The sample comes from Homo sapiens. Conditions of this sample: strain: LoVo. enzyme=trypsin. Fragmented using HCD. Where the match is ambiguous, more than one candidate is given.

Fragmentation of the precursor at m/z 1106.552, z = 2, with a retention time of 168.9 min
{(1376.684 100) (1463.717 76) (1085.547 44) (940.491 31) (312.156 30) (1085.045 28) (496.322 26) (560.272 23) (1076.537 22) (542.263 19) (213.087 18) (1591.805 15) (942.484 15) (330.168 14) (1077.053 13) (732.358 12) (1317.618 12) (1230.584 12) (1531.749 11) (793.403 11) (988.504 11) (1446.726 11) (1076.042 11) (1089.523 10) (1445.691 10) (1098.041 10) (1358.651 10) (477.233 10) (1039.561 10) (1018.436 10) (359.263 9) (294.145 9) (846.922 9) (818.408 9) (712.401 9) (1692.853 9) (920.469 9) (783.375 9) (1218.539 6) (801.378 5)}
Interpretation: [Carbamyl]-ETVFTKSPYQEFTDHLVK
Posterior probability: 95%
Modifications: carbamylation on the N-terminus
Explained intensity: 46%
Organism: Homo sapiens
Explained peaks:
{(1376.684 100) [y11+] (1463.717 76) [y12+] (1085.547 44) [unknown] (940.491 31) [unknown] (312.156 30) [unknown] (1085.045 28) [unknown] (496.322 26) [y4+] (560.272 23) [unknown] (1076.537 22) [unknown] (542.263 19) [unknown] (213.087 18) [unknown] (1591.805 15) [y13+] (942.484 15) [unknown] (330.168 14) [unknown] (1077.053 13) [unknown] (732.358 12) [y12++] (1317.618 12) [unknown] (1230.584 12) [unknown] (1531.749 11) [unknown] (793.403 11) [unknown] (988.504 11) [y8+] (1446.726 11) [unknown] (1076.042 11) [unknown] (1089.523 10) [unknown] (1445.691 10) [y12-H2O+] (1098.041 10) [prec-NH3++] (1358.651 10) [y11-H2O+] (477.233 10) [unknown] (1039.561 10) [unknown] (1018.436 10) [unknown] (359.263 9) [y3+] (294.145 9) [unknown] (846.922 9) [y14++] (818.408 9) [b7-H2O+] (712.401 9) [y6+] (1692.853 9) [y14+] (920.469 9) [y15++] (783.375 9) [unknown] (1218.539 6) [unknown] (801.378 5) [b13++]}